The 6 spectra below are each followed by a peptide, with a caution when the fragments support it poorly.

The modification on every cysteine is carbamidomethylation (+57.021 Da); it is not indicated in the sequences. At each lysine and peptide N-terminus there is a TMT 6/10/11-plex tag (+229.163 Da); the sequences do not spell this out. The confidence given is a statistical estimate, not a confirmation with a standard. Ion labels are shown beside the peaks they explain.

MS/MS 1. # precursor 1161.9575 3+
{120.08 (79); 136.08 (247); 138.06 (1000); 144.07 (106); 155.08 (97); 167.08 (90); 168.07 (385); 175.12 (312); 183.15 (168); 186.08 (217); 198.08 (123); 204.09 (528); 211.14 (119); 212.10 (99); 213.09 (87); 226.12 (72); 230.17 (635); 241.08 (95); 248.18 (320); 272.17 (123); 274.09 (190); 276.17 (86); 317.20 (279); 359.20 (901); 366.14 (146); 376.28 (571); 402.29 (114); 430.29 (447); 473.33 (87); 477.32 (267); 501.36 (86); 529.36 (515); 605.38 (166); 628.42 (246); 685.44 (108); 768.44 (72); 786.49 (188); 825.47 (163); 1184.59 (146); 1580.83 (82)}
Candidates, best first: unidentified

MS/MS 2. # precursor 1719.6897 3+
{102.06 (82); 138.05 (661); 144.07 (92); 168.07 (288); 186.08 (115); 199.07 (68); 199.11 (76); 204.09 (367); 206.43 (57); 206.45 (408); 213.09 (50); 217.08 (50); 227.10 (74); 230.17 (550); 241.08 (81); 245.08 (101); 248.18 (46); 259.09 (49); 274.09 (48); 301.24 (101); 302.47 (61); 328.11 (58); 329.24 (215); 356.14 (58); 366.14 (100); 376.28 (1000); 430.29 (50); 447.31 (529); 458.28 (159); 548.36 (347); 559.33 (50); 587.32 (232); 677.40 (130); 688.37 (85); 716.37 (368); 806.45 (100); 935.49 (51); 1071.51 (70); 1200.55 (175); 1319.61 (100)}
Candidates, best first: no confident match

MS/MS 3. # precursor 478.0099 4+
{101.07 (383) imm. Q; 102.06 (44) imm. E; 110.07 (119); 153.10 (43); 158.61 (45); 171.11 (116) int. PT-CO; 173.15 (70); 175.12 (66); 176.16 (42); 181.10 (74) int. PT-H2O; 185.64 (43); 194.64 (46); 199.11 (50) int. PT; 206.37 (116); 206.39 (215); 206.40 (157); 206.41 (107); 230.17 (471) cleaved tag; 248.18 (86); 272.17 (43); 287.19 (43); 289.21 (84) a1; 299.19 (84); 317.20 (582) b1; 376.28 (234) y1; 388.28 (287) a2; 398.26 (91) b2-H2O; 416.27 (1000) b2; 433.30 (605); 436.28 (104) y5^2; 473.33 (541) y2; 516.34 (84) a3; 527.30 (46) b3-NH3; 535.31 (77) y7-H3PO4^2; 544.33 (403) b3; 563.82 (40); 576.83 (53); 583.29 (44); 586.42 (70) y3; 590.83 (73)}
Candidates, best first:
#1 SVQPTS[Phospho]EERIPK, 0.85
#2 SVQPT[Phospho]SEERIPK, 0.15
The fragments leave the site open.
PTMs: phosphorylation on S6; Chemical formula: C74[13C]8H140N19[15N]2O28P; Monoisotopic mass: 1908.0123 Da; Share of listed intensity explained: 69%

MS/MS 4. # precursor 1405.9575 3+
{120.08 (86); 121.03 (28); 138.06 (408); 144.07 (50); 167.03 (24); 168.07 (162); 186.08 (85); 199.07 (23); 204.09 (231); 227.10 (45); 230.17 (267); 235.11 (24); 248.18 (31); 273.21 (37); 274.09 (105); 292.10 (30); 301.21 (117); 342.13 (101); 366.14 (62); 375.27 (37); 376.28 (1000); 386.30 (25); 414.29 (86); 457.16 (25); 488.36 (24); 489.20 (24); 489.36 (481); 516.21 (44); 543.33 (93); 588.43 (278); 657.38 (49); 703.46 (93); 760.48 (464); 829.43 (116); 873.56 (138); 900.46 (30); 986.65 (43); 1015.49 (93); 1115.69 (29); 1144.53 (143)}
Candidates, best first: unassigned

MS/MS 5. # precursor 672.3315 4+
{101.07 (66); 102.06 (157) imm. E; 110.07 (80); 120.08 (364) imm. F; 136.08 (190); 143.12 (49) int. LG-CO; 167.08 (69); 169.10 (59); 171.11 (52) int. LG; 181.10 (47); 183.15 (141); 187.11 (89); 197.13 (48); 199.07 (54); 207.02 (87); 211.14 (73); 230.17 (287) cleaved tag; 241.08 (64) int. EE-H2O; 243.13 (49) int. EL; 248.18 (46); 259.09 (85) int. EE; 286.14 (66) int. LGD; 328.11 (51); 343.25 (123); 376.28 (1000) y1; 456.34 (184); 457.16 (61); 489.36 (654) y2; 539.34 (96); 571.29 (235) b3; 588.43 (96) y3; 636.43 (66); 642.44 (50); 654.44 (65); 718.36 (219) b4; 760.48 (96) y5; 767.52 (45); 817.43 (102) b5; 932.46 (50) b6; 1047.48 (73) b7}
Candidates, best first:
#1 PEDFVDDVS[Phospho]EEELLGDVLK, 0.99
PTMs: phosphorylation on S9; Chemical formula: C110[13C]8H187N22[15N]2O44P; Monoisotopic mass: 2685.3080 Da; Share of listed intensity explained: 67%

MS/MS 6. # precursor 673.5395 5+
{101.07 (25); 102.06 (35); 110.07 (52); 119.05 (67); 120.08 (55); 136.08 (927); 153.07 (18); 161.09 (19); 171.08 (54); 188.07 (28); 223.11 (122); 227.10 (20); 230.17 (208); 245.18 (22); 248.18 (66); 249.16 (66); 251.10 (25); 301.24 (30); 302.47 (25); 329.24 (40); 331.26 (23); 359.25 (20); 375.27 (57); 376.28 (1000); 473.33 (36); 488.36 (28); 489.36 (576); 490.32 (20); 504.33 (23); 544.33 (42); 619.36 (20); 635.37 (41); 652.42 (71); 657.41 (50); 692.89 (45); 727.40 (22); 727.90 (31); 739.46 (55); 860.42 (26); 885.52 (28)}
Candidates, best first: not identified

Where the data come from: This one is from Homo sapiens. What were the spectra measured on? Q Exactive.